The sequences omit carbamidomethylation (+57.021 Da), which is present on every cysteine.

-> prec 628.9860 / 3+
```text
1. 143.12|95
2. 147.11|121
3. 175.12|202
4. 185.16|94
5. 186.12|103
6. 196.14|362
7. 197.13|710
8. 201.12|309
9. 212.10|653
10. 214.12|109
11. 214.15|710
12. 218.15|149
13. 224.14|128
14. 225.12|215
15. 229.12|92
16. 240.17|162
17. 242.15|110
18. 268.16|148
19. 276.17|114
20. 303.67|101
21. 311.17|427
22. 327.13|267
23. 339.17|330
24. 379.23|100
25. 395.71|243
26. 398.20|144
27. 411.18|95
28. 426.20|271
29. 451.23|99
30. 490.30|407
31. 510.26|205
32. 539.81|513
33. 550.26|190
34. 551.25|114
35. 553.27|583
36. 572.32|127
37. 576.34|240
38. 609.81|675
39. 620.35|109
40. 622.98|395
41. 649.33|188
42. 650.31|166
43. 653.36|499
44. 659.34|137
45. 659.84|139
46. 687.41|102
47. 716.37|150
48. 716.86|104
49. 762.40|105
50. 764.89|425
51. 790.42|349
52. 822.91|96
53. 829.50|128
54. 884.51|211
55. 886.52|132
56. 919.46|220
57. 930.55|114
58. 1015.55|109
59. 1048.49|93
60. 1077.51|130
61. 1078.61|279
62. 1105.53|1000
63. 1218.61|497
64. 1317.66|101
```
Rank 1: QIDPNVIGEEHYTITR 0.99
PTMs: none
Mass error: -0.8 ppm
Measured neutral mass: 1883.936 Da
Explained peaks: {"175.12": "y1", "186.12": "y3-H2O^2", "201.12": "int ID-CO", "212.10": "int PN", "214.12": "int NV", "214.15": "a2", "224.14": "b2-H2O", "225.12": "b2-NH3", "229.12": "int ID", "242.15": "b2", "276.17": "y2", "311.17": "int PNV", "327.13": "int DPN", "339.17": "b3-H2O", "395.71": "y6^2", "426.20": "int DPNV", "451.23": "y7-H2O^2", "490.30": "y4", "510.26": "y13^3", "550.26": "b5-H2O", "551.25": "b5-NH3", "553.27": "y9^2", "609.81": "y10^2", "622.98": "precursor-H2O^3", "649.33": "b6-H2O", "650.31": "b6-NH3", "653.36": "y5", "659.34": "y11^2", "659.84": "y11^2 iso1", "764.89": "y13^2", "790.42": "y6", "919.46": "y7", "1077.51": "b10-H2O", "1105.53": "y9", "1218.61": "y10"}

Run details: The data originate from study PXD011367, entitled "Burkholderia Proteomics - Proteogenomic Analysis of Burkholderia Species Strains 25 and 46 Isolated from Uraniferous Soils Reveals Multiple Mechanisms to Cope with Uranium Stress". Biological source: Burkholderia sp. H5.7(2011). Conditions of this sample: strain: SRS-46; genome: SAMN08567954; material: cells; treatment: untreated (no uranium); dose: 0 µM uranium; time: 1 day; medium: 4 M medium with 0.04% yeast extract. The protease used was trypsin. Measurements were performed with Q Exactive as the instrument.